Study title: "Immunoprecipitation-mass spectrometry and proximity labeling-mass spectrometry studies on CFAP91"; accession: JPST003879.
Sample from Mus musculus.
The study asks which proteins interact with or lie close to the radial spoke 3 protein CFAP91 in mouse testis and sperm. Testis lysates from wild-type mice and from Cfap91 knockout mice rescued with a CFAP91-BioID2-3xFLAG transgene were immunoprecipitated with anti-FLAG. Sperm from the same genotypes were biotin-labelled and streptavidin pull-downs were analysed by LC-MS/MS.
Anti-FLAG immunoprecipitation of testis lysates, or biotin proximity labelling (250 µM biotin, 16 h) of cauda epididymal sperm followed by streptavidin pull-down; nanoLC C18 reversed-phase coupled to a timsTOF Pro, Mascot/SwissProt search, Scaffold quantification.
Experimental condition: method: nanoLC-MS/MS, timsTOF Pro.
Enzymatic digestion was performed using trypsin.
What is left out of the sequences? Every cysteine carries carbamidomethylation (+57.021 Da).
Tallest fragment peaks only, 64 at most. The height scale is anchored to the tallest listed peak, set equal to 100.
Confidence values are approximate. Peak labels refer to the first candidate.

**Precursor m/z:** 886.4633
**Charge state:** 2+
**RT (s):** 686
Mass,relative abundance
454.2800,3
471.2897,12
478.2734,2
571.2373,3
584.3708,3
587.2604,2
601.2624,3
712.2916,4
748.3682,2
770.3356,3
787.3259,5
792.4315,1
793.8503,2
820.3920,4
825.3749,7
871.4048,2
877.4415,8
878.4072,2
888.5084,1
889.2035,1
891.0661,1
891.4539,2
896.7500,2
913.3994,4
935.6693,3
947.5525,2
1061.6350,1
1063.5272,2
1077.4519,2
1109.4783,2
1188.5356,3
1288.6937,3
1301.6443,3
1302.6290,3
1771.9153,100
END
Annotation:
- 471.2897: y(4)
- 584.3708: y(5)
- 947.5525: y(8)
- 712.2916: b(6)
- 825.3749: b(7)
- 1188.5356: b(10)
- 1301.6443: b(11)
- 1771.9153: precursor
Sequence: THSEEQISYIIPINK [highly likely]
Modified residues: none
Chemical formula: C79H126N20O26
Calculated mass: 1770.9152 Da
Intensity explained: 66%
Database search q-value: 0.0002
Protein match: Disintegrin and metalloproteinase domain-containing protein 32 (Adam32, Q8K410)
Residues: 44-58
Precursor neutral mass: 1770.912 Da